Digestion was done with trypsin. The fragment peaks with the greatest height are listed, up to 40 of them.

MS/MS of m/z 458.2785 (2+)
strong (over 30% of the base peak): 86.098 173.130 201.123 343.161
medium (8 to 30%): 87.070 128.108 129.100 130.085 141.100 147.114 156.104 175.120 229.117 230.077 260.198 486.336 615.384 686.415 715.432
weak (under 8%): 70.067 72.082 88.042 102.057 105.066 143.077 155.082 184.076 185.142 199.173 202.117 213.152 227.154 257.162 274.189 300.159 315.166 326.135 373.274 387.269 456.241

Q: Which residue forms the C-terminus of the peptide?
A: K (lysine).

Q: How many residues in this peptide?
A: Its length is 8 residues.

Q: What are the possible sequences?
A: SINDIIIK - confident, 99%

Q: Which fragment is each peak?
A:
a2: 173.130
b2: 201.123
Imm-L/I: 86.098
int. IND: 343.161
int. ND: 230.077
y6: 715.432
int. DI: 229.117
y1: 147.114
y1-H2O: 129.100
y2: 260.198
y1-NH3: 130.085
int. INDI: 456.241
b3: 315.166
y3: 373.274
Imm-D: 88.042